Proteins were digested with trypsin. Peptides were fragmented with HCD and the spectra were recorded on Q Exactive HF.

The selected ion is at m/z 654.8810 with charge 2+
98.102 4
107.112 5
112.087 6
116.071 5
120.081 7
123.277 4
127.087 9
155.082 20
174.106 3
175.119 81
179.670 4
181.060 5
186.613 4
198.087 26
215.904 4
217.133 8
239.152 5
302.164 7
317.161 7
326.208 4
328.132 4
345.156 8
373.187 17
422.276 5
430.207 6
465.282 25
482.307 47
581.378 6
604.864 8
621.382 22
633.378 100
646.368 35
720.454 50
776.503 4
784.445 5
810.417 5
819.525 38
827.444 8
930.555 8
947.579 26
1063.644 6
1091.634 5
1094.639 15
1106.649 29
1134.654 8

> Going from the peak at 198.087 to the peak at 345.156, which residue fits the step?
Observed difference: 147.069. Matching residue: phenylalanine (F). Residue mass: 147.068.

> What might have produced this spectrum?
{"(+43.01)-GPFQVVRPPLR": "85%"}

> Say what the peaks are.
- 112.087: R-NH3 immonium
- 120.081: F immonium
- 175.119: y1
- 198.087: b2
- 317.161: a3
- 345.156: b3
- 373.187: PFQ internal
- 465.282: y4-NH3
- 482.307: y4
- 604.864: y10++
- 621.382: y5-NH3
- 646.368: precursor-NH3++
- 720.454: y6-NH3
- 810.417: b7-NH3
- 819.525: y7-NH3
- 827.444: b7
- 947.579: y8-NH3
- 1094.639: y9-NH3
- 1106.649: a10
- 1134.654: b10